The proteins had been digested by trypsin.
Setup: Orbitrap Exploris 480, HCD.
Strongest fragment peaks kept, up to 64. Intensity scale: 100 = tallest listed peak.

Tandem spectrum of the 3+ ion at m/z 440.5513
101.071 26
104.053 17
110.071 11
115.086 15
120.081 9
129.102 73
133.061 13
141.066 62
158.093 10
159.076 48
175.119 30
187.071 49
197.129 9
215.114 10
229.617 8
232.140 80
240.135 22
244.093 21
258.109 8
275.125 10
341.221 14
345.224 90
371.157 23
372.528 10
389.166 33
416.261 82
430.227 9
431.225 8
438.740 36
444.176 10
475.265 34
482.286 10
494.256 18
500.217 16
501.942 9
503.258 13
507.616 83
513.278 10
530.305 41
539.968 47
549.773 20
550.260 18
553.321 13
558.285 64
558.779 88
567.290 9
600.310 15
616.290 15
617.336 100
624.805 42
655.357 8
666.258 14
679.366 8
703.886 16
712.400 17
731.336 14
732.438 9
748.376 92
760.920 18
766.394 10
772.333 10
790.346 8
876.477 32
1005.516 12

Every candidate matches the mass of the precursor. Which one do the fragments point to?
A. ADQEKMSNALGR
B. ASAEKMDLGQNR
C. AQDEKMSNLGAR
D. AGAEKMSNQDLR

A fits best. Matched b and y fragment ions: 16 for A, 3 for B, 12 for C and 2 for D.

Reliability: 99%
Assigned peaks: 175.119 y1, 232.140 y2, 345.224 y3, 416.261 y4, 530.305 y5, 617.336 y6, 748.376 y7, 876.477 y8, 438.740 y8^2+, 1005.516 y9, 503.258 y9^2+, 567.290 y10^2+, 624.805 y11^2+, 187.071 b2, 444.176 b4, 790.346 b7, 158.093 y1-NH3, 215.114 y2-NH3, 513.278 y5-NH3, 600.310 y6-NH3, 430.227 y8-NH3^2+, 494.256 y9-H2O^2+, 558.285 y10-H2O^2+, 558.779 y10-NH3^2+, 616.290 y11-NH3^2+, 772.333 b7-H2O, 159.076 a2, 244.093 int DQ, 258.109 int QE, 101.071 Q immonium, 104.053 M immonium